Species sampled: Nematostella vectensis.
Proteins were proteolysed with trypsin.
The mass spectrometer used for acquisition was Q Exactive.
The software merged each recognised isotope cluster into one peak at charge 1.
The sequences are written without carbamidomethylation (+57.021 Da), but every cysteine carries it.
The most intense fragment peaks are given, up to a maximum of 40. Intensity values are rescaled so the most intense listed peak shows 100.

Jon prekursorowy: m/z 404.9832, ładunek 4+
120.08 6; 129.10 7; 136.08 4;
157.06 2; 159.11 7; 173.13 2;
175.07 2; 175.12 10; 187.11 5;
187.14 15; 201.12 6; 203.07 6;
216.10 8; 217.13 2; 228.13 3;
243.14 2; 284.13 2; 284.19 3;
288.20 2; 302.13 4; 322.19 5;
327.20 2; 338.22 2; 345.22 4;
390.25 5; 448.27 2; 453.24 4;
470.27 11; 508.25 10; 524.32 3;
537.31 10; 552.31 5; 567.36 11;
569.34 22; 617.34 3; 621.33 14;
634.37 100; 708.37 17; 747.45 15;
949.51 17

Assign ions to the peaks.
  175.12 y1+ +R
  390.25 y3+ +SK
  537.31 y4+ +F
  634.37 y5+ +P
  747.45 y6+ +I
  949.51 y8+ +SD
  243.14 b2+ +NK
  470.27 b4+ +LN
  569.34 b5+ +V
  617.34 y5-NH3+
  338.22 b3-H2O+
  453.24 b4-NH3+
  552.31 b5-NH3+
  159.11 internal-VS-CO
  175.07 internal-SD-CO
  187.11 internal-VS
  203.07 internal-SD
  228.13 internal-LN
  284.13 internal-VSD-H2O
  302.13 internal-VSD
  327.20 internal-LNV
  120.08 Imm-F

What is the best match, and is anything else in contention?
NKLNVVSDIPFSKR, 0.99

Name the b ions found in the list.
b2, b4 and b5.

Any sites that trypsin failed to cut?
2: after K2 and K13.